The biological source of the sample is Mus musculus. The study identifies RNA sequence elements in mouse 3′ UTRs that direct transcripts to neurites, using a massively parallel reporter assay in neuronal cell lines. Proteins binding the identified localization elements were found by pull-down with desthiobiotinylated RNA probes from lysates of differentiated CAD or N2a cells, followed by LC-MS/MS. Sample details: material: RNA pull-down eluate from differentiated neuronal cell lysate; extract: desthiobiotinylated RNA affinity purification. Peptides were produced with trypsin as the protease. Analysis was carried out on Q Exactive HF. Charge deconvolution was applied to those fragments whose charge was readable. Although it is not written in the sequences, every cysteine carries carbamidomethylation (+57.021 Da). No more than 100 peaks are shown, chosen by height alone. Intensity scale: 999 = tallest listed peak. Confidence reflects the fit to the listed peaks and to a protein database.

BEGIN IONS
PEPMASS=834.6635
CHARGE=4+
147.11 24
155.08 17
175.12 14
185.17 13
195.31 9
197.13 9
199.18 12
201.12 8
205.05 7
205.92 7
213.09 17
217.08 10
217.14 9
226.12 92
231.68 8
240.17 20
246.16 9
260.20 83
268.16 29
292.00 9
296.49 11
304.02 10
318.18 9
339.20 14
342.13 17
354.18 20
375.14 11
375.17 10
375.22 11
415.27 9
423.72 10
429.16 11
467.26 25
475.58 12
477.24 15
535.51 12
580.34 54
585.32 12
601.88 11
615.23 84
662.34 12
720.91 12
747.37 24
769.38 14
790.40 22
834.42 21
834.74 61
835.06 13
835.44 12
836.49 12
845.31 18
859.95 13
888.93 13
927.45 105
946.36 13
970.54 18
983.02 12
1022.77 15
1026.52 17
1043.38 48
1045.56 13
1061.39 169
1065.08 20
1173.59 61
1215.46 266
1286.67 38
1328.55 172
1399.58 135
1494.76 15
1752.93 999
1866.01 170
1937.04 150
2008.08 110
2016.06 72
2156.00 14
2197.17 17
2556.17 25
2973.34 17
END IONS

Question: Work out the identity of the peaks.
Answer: y1 (147.11) | internal PG (155.08) | b2 (213.09) | internal ES (217.08) | internal PQ (226.12) | y2 (260.20) | internal PGL (268.16) | internal LPQ (339.20) | b3 (342.13) | internal PQQ (354.18) | y3 (375.22) | b4 (429.16) | y12^3 (467.26) | internal PQQLL (580.34) | b6 (615.23) | y6 (662.34) | b8 (845.31) | y8 (927.45) | b9 (946.36) | y9 (1026.52) | b10-18 (1043.38) | b10 (1061.39) | y10 (1173.59) | b12 (1215.46) | y11 (1286.67) | b13 (1328.55) | b14 (1399.58) | y15 (1752.93) | y16 (1866.01) | y17 (1937.04) | y18 (2008.08)

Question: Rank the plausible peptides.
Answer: DPESGETETDPGLAALPQQLLFVHQGETDLK
Posterior probability: 95%
Could also be: none found

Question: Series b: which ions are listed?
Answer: b2, b3, b4, b6, b8, b9, b10, b12, b13 and b14.